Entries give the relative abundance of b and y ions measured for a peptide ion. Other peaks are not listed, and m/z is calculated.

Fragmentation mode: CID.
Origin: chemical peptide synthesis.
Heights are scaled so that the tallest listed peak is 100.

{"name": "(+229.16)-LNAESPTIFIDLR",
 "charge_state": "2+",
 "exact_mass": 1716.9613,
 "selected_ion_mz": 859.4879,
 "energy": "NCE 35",
 "mz": [288.203, 343.254, 403.230, 457.297, 516.314, 528.334, 657.377, 663.382, 744.409, 776.466, 841.462, 877.514, 942.509, 974.567, 1055.593, 1061.599, 1190.642, 1202.662, 1261.679, 1315.746, 1375.722, 1430.773, 1543.857],
 "abundance": [67, 12, 3, 17, 1, 13, 43, 9, 34, 3, 5, 2, 12, 23, 25, 38, 14, 14, 10, 10, 24, 100, 5],
 "assignment": ["y2+", "b1+", "y3+", "b2+", "y4+", "b3+", "b4+", "y5+", "b5+", "y6+", "b6+", "y7+", "b7+", "y8+", "b8+", "y9+", "y10+", "b9+", "y11+", "b10+", "y12+", "b11+", "b12+"]}

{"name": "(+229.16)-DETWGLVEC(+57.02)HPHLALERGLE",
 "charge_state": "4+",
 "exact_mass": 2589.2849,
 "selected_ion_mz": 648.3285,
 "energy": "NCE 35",
 "mz": [345.197, 358.701, 474.240, 477.910, 520.924, 553.947, 564.266, 567.817, 575.287, 591.642, 601.961, 603.310, 610.649, 625.640, 636.346, 672.676, 706.349, 716.394, 728.840, 761.367, 777.366, 780.883, 787.431, 815.085, 818.388, 830.417, 845.896, 886.959, 900.515, 915.470, 931.472, 1008.510, 1030.541, 1037.574, 1134.627],
 "abundance": [2, 1, 4, 3, 4, 26, 5, 11, 16, 12, 5, 3, 31, 8, 4, 6, 2, 32, 2, 12, 3, 73, 7, 8, 41, 100, 9, 16, 3, 41, 25, 2, 2, 1, 3],
 "assignment": ["b1+", "y6++", "b2+", "y12+++", "y13+++", "y14+++", "b12+++", "y10++", "b3+", "y15+++", "b13+++", "y5+", "y16+++", "b14+++", "y11++", "y17+++", "b16+++", "y6+", "b10++", "b4+", "b11++", "y13++", "y7+", "b19+++", "b5+", "y14++", "b12++", "y15++", "y8+", "y16++", "b6+", "y17++", "b7+", "y9+", "y10+"]}

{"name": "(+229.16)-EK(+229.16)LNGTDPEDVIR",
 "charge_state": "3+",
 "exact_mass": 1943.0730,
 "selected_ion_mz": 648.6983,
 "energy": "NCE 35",
 "mz": [359.213, 387.271, 415.281, 472.302, 500.813, 502.298, 551.337, 608.851, 631.341, 721.898, 728.394, 779.412, 793.441, 828.946, 829.555, 885.488, 1001.490],
 "abundance": [2, 10, 2, 5, 1, 4, 2, 100, 2, 4, 45, 26, 2, 4, 4, 3, 1],
 "assignment": ["b1+", "y3+", "b3++", "b4++", "b5++", "y4+", "b6++", "b7++", "y5+", "b9++", "y6+", "b10++", "y12++", "b11++", "b3+", "b12++", "y9+"]}

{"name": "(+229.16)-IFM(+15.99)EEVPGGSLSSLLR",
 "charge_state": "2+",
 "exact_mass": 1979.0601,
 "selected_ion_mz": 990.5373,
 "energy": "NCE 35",
 "mz": [343.254, 490.323, 745.880, 766.401, 832.489, 895.443, 1085.631, 1214.674, 1343.717, 1490.752, 1637.820],
 "abundance": [33, 33, 50, 17, 33, 100, 67, 33, 33, 17, 33],
 "assignment": ["b1+", "b2+", "y14++", "b4+", "y8+", "b5+", "y11+", "y12+", "y13+", "y14+", "y15+"]}

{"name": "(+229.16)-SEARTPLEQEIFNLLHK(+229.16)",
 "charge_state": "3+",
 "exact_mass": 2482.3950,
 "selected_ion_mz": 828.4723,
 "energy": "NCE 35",
 "mz": [257.171, 313.713, 317.202, 337.195, 370.255, 376.276, 387.719, 427.276, 446.245, 492.787, 500.811, 513.335, 517.282, 557.309, 621.874, 626.419, 673.383, 685.903, 739.503, 742.401, 750.425, 774.431, 806.967, 815.936, 853.546, 855.493, 872.957, 906.017, 929.499, 984.067, 984.568, 986.041, 1000.614, 1019.586, 1054.571, 1084.107, 1113.698, 1241.669, 1242.741, 1370.711, 1483.795, 1499.842, 1630.864, 1744.907, 1857.991, 1971.075],
 "abundance": [4, 6, 2, 1, 3, 39, 2, 5, 13, 4, 6, 70, 2, 27, 11, 41, 6, 67, 21, 45, 3, 5, 18, 8, 13, 5, 57, 4, 100, 3, 3, 75, 17, 23, 36, 1, 13, 1, 3, 11, 5, 4, 3, 2, 3, 3],
 "assignment": ["y2++", "y3++", "b1+", "b4++", "y4++", "y1+", "b5++", "y5++", "b2+", "b7++", "y6++", "y2+", "b3+", "b8++", "y8++", "y3+", "b4+", "y9++", "y4+", "b11++", "y10++", "b5+", "y11++", "b12++", "y5+", "y12++", "b13++", "y13++", "b14++", "y14++", "b7+", "b15++", "y6+", "y15++", "b16++", "y16++", "y7+", "b9+", "y8+", "b10+", "b11+", "y10+", "b12+", "b13+", "b14+", "b15+"]}

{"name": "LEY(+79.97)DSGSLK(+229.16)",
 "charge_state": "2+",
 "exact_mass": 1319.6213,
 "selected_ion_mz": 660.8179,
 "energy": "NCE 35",
 "mz": [243.134, 376.276, 486.164, 489.360, 539.755, 576.392, 601.191, 604.276, 633.413, 688.223, 720.445, 745.244, 832.276, 835.472, 945.360, 1078.502],
 "abundance": [8, 100, 28, 55, 16, 31, 34, 9, 53, 13, 42, 8, 12, 29, 23, 28],
 "assignment": ["b2+", "y1+", "b3+", "y2+", "y7++", "y3+", "b4+", "y8++", "y4+", "b5+", "y5+", "b6+", "b7+", "y6+", "b8+", "y7+"]}

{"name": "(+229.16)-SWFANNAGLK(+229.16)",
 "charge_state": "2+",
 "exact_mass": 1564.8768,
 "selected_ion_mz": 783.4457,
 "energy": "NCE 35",
 "mz": [317.202, 376.276, 458.774, 489.360, 503.282, 546.381, 617.418, 625.348, 650.350, 721.387, 731.461, 835.430, 845.504, 916.541, 949.473, 1020.510, 1063.610, 1077.531, 1190.616, 1249.689],
 "abundance": [40, 73, 1, 21, 57, 75, 57, 2, 84, 54, 43, 45, 72, 100, 50, 46, 86, 35, 44, 38],
 "assignment": ["b1+", "y1+", "y7++", "y2+", "b2+", "y3+", "y4+", "y9++", "b3+", "b4+", "y5+", "b5+", "y6+", "y7+", "b6+", "b7+", "y8+", "b8+", "b9+", "y9+"]}

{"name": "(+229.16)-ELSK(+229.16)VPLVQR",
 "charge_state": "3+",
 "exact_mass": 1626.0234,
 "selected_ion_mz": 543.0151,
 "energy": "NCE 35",
 "mz": [175.119, 303.178, 359.213, 402.246, 458.797, 472.297, 508.331, 515.330, 534.858, 556.858, 559.329, 578.374, 612.383, 613.400, 634.916, 662.934, 711.451, 726.963, 1015.655],
 "abundance": [12, 2, 13, 3, 24, 4, 100, 3, 15, 5, 3, 12, 27, 92, 33, 64, 5, 77, 2],
 "assignment": ["y1+", "y2+", "b1+", "y3+", "b4++", "b2+", "b5++", "y4+", "y7++", "b6++", "b3+", "y8++", "y5+", "b7++", "y9++", "b8++", "y6+", "b9++", "b5+"]}

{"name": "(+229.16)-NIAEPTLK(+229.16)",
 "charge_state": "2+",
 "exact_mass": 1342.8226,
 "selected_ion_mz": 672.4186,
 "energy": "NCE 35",
 "mz": [344.213, 376.276, 457.297, 489.360, 500.816, 528.334, 590.407, 657.377, 687.460, 754.430, 816.503, 855.477, 887.540, 968.561, 1000.624],
 "abundance": [37, 23, 36, 10, 3, 34, 4, 63, 100, 2, 19, 6, 46, 8, 14],
 "assignment": ["b1+", "y1+", "b2+", "y2+", "y7++", "b3+", "y3+", "b4+", "y4+", "b5+", "y5+", "b6+", "y6+", "b7+", "y7+"]}

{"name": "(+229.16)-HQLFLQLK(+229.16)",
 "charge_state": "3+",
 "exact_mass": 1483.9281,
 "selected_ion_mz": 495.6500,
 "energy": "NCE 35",
 "mz": [248.147, 304.690, 309.213, 365.755, 367.229, 376.276, 378.224, 434.766, 439.289, 489.360, 555.337, 559.860, 608.372, 617.418, 730.502, 755.440, 868.524, 877.571],
 "abundance": [8, 30, 7, 13, 9, 79, 100, 82, 9, 66, 93, 1, 27, 44, 12, 27, 11, 1],
 "assignment": ["b2++", "b3++", "y3++", "y4++", "b1+", "y1+", "b4++", "b5++", "y5++", "y2+", "b7++", "y7++", "b3+", "y3+", "y4+", "b4+", "b5+", "y5+"]}

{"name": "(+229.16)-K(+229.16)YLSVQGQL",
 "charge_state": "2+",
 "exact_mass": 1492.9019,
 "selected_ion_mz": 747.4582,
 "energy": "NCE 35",
 "mz": [445.241, 475.807, 525.342, 587.428, 589.371, 617.882, 631.341, 681.911, 750.491, 863.576, 907.488, 950.608, 1049.676, 1177.734, 1234.756],
 "abundance": [6, 33, 18, 18, 73, 35, 2, 100, 8, 22, 2, 18, 29, 16, 10],
 "assignment": ["y4+", "b4++", "b5++", "b1+", "b6++", "b7++", "y6+", "b8++", "b2+", "b3+", "y8+", "b4+", "b5+", "b6+", "b7+"]}

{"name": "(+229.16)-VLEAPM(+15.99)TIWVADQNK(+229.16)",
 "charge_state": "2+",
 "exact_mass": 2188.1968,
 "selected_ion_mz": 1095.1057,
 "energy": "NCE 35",
 "mz": [329.239, 442.323, 571.365, 618.377, 642.402, 733.404, 804.441, 903.510, 987.538, 1202.673, 1286.702, 1303.721, 1385.770, 1547.809, 1571.834, 1618.846],
 "abundance": [10, 20, 80, 70, 100, 20, 40, 20, 10, 10, 20, 10, 10, 50, 20, 20],
 "assignment": ["b1+", "b2+", "b3+", "y3+", "b4+", "y4+", "y5+", "y6+", "b7+", "y8+", "b9+", "y9+", "b10+", "y11+", "b12+", "y12+"]}

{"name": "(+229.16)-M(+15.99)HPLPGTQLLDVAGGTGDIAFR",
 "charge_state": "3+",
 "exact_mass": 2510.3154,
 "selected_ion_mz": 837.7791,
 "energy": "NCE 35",
 "mz": [322.187, 362.704, 377.206, 393.224, 490.265, 506.309, 514.265, 532.280, 554.295, 610.837, 611.317, 621.336, 667.379, 678.357, 702.878, 724.401, 724.892, 766.907, 774.426, 779.405, 809.945, 817.431, 821.454, 866.966, 878.476, 893.448, 894.468, 917.490, 946.001, 951.010, 964.485, 979.523, 999.536, 1003.514, 1060.056, 1063.553, 1068.066, 1095.575, 1107.582, 1169.109, 1178.580, 1220.666, 1291.664, 1404.748, 1448.777],
 "abundance": [5, 2, 3, 9, 2, 16, 7, 1, 14, 31, 11, 7, 39, 28, 4, 100, 61, 3, 70, 19, 99, 4, 32, 21, 2, 81, 57, 24, 12, 1, 58, 1, 8, 12, 26, 19, 2, 23, 2, 15, 30, 2, 7, 2, 2],
 "assignment": ["y2+", "b4++", "b1+", "y3+", "b7++", "y4+", "b2+", "y11++", "b8++", "b9++", "b3+", "y5+", "b10++", "y6+", "y14++", "b4+", "b11++", "y15++", "b12++", "y7+", "b13++", "y16++", "b5+", "b15++", "b6+", "y9+", "y18++", "b16++", "b17++", "y19++", "y10+", "b7+", "y20++", "b18++", "b19++", "y11+", "y21++", "b20++", "b8+", "b21++", "y12+", "b9+", "y13+", "y14+", "b11+"]}

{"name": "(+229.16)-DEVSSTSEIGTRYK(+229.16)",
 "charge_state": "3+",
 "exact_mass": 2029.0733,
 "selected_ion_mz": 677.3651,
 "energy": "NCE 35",
 "mz": [345.197, 376.276, 427.258, 474.240, 483.800, 539.339, 548.322, 573.308, 591.838, 642.361, 660.340, 685.878, 695.440, 729.393, 746.378, 747.372, 778.928, 796.488, 827.910, 843.449, 848.420, 853.509, 935.452, 966.593, 1064.495, 1177.579, 1182.668, 1234.600, 1370.748, 1457.780],
 "abundance": [15, 12, 4, 20, 100, 25, 4, 13, 6, 10, 10, 4, 1, 31, 16, 7, 26, 2, 3, 43, 6, 7, 6, 4, 34, 5, 1, 1, 1, 1],
 "assignment": ["b1+", "y1+", "y5++", "b2+", "y6++", "y2+", "y7++", "b3+", "y8++", "y9++", "b4+", "y10++", "y3+", "y11++", "b12++", "b5+", "y12++", "y4+", "b13++", "y13++", "b6+", "y5+", "b7+", "y6+", "b8+", "b9+", "y8+", "b10+", "y10+", "y11+"]}